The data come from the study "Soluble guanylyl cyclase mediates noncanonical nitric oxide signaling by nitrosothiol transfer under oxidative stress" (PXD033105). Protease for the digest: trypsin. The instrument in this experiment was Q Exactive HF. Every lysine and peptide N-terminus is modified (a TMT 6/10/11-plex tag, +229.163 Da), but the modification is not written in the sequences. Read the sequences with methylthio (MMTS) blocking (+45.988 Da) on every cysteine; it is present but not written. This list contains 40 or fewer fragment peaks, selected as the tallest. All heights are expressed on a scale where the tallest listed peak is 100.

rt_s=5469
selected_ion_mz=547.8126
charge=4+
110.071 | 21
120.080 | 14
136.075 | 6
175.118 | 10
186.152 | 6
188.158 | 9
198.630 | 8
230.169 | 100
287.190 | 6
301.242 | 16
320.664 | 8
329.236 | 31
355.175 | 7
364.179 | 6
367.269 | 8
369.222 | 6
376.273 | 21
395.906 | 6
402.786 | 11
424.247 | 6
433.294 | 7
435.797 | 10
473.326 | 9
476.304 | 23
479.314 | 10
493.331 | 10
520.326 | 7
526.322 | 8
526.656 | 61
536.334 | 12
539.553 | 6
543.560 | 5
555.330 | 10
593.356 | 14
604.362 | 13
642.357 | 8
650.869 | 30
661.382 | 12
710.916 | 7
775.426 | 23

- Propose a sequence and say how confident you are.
  VFQGNLDNNSHKK
Probability: 0.99

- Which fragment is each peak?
  intact tag = 230.169 | b1 = 329.236 | y7(2+) = 650.869 | b5 = 775.426 | b2 = 476.304 | y1 = 376.273 | imm H = 110.071 | a1 = 301.242 | imm F = 120.080 | y6(2+) = 593.356 | b3 = 604.362 | b4 = 661.382 | y5(2+) = 536.334 | y4(2+) = 479.314 | y3(2+) = 435.797 | y7-17(2+) = 642.357 | y2(2+) = 367.269 | y6(3+) = 395.906 | precursor-17(4+) = 543.560

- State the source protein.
  Lactadherin (Mfge8, P21956, Mus musculus), residues 419 to 431 (other genes whose proteins hold it: 1).